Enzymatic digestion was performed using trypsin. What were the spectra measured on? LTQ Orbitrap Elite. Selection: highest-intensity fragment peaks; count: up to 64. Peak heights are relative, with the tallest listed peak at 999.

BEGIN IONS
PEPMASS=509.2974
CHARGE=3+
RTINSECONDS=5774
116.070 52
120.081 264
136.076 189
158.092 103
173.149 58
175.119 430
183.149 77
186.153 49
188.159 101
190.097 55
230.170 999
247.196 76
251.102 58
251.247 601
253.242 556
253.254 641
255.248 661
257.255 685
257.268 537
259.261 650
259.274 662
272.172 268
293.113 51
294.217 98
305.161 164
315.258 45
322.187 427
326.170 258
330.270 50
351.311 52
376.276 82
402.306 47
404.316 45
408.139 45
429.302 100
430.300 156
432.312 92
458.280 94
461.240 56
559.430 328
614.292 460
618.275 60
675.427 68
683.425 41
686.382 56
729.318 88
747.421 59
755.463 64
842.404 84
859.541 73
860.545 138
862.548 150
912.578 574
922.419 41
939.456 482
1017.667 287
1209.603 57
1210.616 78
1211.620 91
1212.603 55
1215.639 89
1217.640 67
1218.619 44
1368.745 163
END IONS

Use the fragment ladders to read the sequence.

The precursor ion (m/z 509.2974, charge 3+) has a neutral mass of 1524.870 Da.

y series, read from the C-terminus, beginning at water plus a proton (19.018):
y1 175.119: +156.101 = R
y2 322.187: +147.068 = F
y4 614.292: +292.105 = a gap, perhaps E + Y
y5 729.318: +115.026 = D
y6 842.404: +113.086 = L/I
y7 939.456: +97.052 = P
MH+ - last y ion: 586.42 = K(+229.16) with the terminal +229.16

What the steps support is [TMT6plex]-K[TMT6plex]PLD[292.105]FR; they leave the rest open. L stands for leucine or isoleucine, which have the same mass.

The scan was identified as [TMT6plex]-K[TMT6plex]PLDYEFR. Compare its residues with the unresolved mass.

292.105 Da is YE, whose residues add up to 292.106.
Peptide mass: 1524.871 Da (calculated).

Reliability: very high
Interpreted peaks:
ion	m/z
whole tag	230.170
y7	939.456
y4	614.292
y1	175.119
y2	322.187
a1	559.430
Imm-F	120.081
int. PLD	326.170
Imm-Y	136.076
y2-NH3	305.161
y1-NH3	158.092
b1++	294.217
y5	729.318
y6	842.404
int. PLDYE	618.275
int. DYE	408.139